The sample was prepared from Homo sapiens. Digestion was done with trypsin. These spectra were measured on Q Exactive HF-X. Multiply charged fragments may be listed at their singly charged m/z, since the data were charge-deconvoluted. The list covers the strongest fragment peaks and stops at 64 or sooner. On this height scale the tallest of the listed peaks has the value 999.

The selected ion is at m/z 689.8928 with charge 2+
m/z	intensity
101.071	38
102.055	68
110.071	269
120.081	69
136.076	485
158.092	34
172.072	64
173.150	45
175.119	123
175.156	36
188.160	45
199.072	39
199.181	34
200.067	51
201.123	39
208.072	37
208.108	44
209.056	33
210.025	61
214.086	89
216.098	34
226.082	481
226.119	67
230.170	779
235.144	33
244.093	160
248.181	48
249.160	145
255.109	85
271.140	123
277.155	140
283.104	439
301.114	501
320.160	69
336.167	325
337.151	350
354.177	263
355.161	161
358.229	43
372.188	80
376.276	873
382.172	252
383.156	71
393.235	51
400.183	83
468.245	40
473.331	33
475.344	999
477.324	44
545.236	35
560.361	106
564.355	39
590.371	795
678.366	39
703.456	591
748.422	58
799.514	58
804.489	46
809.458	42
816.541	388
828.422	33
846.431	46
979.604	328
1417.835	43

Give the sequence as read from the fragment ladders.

The precursor, m/z 689.8928 with charge state 2+, has neutral mass 1377.771 Da.

Reading from the C-terminal end, the y series starts at water plus a proton (19.018):
y1 376.276: +357.258 = K(+229.16)
y2 475.344: +99.068 = V
y3 590.371: +115.027 = D
y4 703.456: +113.085 = L/I
y5 816.541: +113.085 = L/I
y6 979.604: +163.063 = Y
The last y ion falls 399.17 short of MH+, which corresponds to a stretch of undetermined residues

b series | from N-terminus | start H+ (1.007):
b2 244.093: +243.086 = a gap that may be D + Q, or E + N, or G + W (this step gives no order)
b3 301.114: +57.021 = G
b4 400.183: +99.069 = V

Reading, N- to C-terminus: <243.086>GVYLLDVK(tmt) (unresolved stretches are given as masses). I and L are not distinguished.

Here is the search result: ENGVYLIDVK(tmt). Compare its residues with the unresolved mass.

EN weighs 243.086, for the gap of 243.086.
The whole peptide comes to 1377.771 Da, against 1377.771 measured.

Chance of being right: 99%
Explained peaks: y2 (475.344), y1 (376.276), y3 (590.371), cleaved tag (230.170), y4 (703.456), b3 (301.114), imm. Y (136.076), b2-H2O (226.082), b3-H2O (283.104), y5 (816.541), y6 (979.604), b4-H2O (382.172), b2 (244.093), YL-CO internal (249.160), YL internal (277.155), NGV internal (271.140), b4 (400.183), a4 (372.188), b4-NH3 (383.156), GVY internal (320.160), a1 (102.055), NG internal (172.072), y5-NH3 (799.514), b5-H2O (545.236), a2 (216.098)